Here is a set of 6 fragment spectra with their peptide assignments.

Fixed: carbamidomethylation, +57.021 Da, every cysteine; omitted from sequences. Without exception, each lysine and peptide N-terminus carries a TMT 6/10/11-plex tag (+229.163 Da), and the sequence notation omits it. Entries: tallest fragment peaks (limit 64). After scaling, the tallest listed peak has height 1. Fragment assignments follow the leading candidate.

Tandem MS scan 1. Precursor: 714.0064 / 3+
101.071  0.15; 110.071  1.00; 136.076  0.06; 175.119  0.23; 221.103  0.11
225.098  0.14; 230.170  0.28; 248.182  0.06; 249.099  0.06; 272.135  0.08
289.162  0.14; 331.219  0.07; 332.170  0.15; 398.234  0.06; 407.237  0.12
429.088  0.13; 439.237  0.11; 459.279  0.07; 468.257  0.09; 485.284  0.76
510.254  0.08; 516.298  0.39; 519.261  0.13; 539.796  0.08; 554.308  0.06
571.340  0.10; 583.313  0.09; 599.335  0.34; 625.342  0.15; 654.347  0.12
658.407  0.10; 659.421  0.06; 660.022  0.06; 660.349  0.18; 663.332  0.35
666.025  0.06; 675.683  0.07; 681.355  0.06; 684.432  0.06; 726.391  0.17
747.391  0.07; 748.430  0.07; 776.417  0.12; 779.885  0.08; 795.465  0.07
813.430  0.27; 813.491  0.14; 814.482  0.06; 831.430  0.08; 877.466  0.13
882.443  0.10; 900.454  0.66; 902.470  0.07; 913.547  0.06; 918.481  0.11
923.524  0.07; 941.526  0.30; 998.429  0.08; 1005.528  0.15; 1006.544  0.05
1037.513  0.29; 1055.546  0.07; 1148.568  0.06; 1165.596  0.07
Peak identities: y(1) +R = 175.119 | y(2) +N = 289.162 | y(4) +PV = 485.284 | y(9) = 998.429 | b(1) +T = 331.219 | b(3) +GA = 459.279 | b(4) +G = 516.298 | b(5) +M[Oxidation] = 663.332 | b(6) +I = 776.417 | b(7) +T = 877.466 | b(8) +Q = 1005.528 | y(2)-17 = 272.135 | y(4)-17 = 468.257 | y(5)-98 = 554.308 | y(6)-98 = 625.342 | y(7)-98 = 726.391 | y(8)-98 = 813.430 | y(9)-98 = 900.454 | y(10)-98 = 1037.513 | y(10)-98^2 = 519.261 | b(5)-64 = 599.335 | b(8)-64 = 941.526 | precursor-98^3 = 681.355 | int(HS) = 225.098 | imm Q = 101.071 | imm H = 110.071 | intact tag = 230.170
Peptide matches: {"TGAGM[Oxidation]ITQHSSTAS[Phospho]PVNR": "99%"}

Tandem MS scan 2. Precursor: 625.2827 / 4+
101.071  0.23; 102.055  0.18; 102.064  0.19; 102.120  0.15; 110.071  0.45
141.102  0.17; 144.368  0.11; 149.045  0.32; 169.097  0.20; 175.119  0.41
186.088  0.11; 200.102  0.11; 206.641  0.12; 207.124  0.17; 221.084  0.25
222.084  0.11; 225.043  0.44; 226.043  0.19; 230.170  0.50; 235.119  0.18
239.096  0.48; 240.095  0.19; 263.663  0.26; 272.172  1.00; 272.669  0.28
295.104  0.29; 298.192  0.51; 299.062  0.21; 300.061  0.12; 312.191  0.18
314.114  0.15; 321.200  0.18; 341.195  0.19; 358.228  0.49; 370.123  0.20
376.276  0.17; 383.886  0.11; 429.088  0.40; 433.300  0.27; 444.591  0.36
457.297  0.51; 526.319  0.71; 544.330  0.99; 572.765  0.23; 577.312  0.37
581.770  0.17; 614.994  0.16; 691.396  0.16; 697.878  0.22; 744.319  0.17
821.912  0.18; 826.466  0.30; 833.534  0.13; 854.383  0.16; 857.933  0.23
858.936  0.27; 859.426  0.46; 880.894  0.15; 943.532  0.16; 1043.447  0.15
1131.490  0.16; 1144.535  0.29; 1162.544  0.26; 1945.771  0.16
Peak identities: y(1) +R = 175.119 | y(2) +P = 272.172 | b(1) +Q = 358.228 | b(2) +V = 457.297 | b(3) +S = 544.330 | b(7) = 826.466 | y(3)-98 = 341.195 | y(10)-98^2 = 572.765 | b(3)-18 = 526.319 | int(AGG) = 186.088 | imm Q = 101.071 | imm E = 102.055 | imm H = 110.071 | intact tag = 230.170
Peptide matches: {"QVSPAGGAQCAPHETHSDS[Phospho]PR": "85%"}
Protein match: Major facilitator superfamily domain-containing protein 6 (Mfsd6, A6INV8)

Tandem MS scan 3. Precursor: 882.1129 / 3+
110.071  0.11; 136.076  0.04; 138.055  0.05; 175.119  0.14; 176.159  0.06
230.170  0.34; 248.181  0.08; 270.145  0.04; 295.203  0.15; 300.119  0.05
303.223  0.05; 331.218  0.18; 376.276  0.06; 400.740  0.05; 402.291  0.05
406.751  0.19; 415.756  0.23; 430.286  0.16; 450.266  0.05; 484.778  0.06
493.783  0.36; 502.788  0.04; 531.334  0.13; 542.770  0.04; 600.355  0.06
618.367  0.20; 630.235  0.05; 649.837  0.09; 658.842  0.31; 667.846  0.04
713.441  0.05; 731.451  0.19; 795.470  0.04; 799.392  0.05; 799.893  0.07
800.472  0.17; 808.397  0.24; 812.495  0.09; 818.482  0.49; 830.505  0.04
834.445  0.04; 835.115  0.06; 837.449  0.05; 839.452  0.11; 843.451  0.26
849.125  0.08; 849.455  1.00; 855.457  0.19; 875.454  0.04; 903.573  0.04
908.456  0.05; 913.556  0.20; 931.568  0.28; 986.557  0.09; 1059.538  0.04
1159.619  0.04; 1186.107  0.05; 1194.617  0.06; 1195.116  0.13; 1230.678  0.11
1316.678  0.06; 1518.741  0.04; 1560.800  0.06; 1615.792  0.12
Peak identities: y(1) +R = 175.119 | y(3)^2 +GK = 295.203 | y(6) +PGS = 830.505 | y(6)^2 = 415.756 | y(8)^2 +SS[Phospho] = 542.770 | b(1) +T = 331.218 | b(2) +V = 430.286 | b(3) +T = 531.334 | b(4) +S = 618.367 | b(5) +L = 731.451 | b(6) +S = 818.482 | b(7) +L = 931.568 | b(10) +PSD = 1230.678 | b(14) = 1560.800 | y(6)-18 = 812.495 | y(6)-18^2 = 406.751 | y(7)-98^2 = 450.266 | y(8)-98 = 986.557 | y(8)-98^2 = 493.783 | y(12)-98 = 1316.678 | y(12)-98^2 = 658.842 | y(14)-98 = 1518.741 | y(15)-98 = 1615.792 | y(15)-98^2 = 808.397 | y(17)-98^2 = 908.456 | b(4)-18 = 600.355 | b(5)-18 = 713.441 | b(6)-18 = 800.472 | b(7)-18 = 913.556 | a(1) = 303.223 | a(2) = 402.291 | a(7) = 903.573 | precursor-98^3 = 849.455 | int(PSD) = 300.119 | intact tag = 230.170
Peptide matches: {"TVTSLSLPSDGTGDSS[Phospho]PGSGKR": "95%"}
Protein match: GPRIN family member 3 (Gprin3, A0ABK0LZG4)

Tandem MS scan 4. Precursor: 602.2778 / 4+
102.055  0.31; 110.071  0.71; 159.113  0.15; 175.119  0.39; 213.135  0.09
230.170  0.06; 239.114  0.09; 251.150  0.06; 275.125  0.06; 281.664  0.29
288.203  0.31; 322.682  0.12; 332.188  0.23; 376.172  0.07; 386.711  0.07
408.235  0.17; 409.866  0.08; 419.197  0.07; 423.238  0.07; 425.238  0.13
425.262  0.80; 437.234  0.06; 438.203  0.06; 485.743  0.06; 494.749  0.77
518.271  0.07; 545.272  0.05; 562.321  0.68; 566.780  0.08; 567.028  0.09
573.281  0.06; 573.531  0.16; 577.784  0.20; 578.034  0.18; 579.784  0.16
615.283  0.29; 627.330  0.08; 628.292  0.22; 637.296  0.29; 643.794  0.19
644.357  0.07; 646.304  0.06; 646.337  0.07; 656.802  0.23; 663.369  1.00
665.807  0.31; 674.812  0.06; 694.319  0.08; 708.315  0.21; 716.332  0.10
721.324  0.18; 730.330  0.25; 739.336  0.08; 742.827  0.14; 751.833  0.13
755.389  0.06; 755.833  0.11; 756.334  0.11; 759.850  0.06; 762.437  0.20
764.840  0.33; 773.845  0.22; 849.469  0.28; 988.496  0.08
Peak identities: y(1) +R = 175.119 | y(2) +I = 288.203 | y(3) +H = 425.262 | y(3)^2 = 213.135 | y(4) +H = 562.321 | y(4)^2 = 281.664 | y(5) +T = 663.369 | y(5)^2 = 332.188 | y(6) +V = 762.437 | y(7) +S = 849.469 | y(7)^2 = 425.238 | y(9)^2 +GE = 518.271 | b(3) +REE = 644.357 | b(3)^2 = 322.682 | b(4)^2 +Q = 386.711 | b(5)^2 +T = 437.234 | b(6) +D = 988.496 | b(6)^2 = 494.749 | b(7)^2 +T = 545.272 | y(3)-17 = 408.235 | y(5)-17 = 646.337 | y(10)-18^2 = 566.780 | b(3)-17 = 627.330 | b(4)-17 = 755.389 | b(6)-18^2 = 485.743 | b(8)-98^2 = 579.784 | b(9)-98^2 = 637.296 | b(10)-98^2 = 665.807 | b(11)-98^2 = 730.330 | b(12)-98^2 = 773.845 | precursor-98^4 = 577.784 | int(TH) = 239.114 | int(HI) = 251.150 | int(HH) = 275.125 | int(THH) = 376.172 | imm E = 102.055 | imm H = 110.071 | intact tag = 230.170 | precursor-98^4 iso1 = 578.034
Peptide matches: {"REEQTDTS[Phospho]DGESVTHHIR": "95%"}
Protein match: Guanine nucleotide-binding protein-like 1 (Gnl1, Q6MG06)

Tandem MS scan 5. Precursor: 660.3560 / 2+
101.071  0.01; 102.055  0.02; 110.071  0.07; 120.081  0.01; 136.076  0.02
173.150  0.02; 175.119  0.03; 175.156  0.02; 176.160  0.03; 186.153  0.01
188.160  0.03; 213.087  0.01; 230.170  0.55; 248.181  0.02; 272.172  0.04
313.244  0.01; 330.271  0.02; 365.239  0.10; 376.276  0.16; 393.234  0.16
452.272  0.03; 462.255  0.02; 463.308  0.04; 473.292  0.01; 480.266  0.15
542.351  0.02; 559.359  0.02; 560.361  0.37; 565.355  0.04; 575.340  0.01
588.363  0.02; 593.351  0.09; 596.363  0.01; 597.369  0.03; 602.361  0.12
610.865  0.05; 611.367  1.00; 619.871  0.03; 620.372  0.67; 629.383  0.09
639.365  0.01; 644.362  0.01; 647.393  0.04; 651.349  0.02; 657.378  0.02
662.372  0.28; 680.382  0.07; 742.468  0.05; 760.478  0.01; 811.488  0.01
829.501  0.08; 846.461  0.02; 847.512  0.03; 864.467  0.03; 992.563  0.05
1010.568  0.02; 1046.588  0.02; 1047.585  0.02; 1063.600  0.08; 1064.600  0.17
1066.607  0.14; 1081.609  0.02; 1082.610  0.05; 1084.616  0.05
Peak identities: y(1) +K = 376.276 | y(2) +S = 463.308 | y(3) +P = 560.361 | b(1) +Y = 393.234 | b(2) +S = 480.266 | b(3) +L = 593.351 | y(3)-18 = 542.351 | y(4)-98 = 629.383 | y(5)-98 = 742.468 | y(6)-98 = 829.501 | b(2)-18 = 462.255 | b(3)-18 = 575.340 | b(4)-98 = 662.372 | b(6)-98 = 846.461 | a(1) = 365.239 | a(2) = 452.272 | a(3) = 565.355 | precursor-98^2 = 611.367 | precursor-18^2 = 651.349 | imm Y = 136.076 | intact tag = 230.170
Peptide matches: {"YSLS[Phospho]PSK": "99%"}

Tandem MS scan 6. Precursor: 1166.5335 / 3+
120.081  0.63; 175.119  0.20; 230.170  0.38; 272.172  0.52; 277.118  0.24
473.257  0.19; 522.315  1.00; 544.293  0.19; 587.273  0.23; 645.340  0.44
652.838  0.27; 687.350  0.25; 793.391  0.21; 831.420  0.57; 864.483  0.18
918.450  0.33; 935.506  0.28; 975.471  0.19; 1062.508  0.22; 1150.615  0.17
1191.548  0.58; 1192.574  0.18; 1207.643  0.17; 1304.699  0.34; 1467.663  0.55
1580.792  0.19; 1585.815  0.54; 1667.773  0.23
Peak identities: y(1) +R = 175.119 | y(2) +P = 272.172 | y(4) +HL = 522.315 | y(8) = 935.506 | y(12)^2 = 652.838 | b(3) +GGE = 473.257 | b(4) +A = 544.293 | b(5) +T = 645.340 | b(6) +W = 831.420 | b(7) +S = 918.450 | b(8) +G = 975.471 | b(9) +S = 1062.508 | b(10) +E = 1191.548 | b(12) +FE = 1467.663 | b(14) +IS = 1667.773 | y(13)-98^2 = 687.350 | y(15)-98^2 = 793.391 | int(EF) = 277.118 | imm F = 120.081 | intact tag = 230.170
Peptide matches: {"GGEATWSGSEFEISFPDS[Phospho]PGSQAQVDHLPR": "95%"}

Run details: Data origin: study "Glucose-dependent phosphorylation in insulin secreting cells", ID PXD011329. Organism(s): Rattus norvegicus. The digest was prepared with trypsin. Measured on LTQ Orbitrap Elite.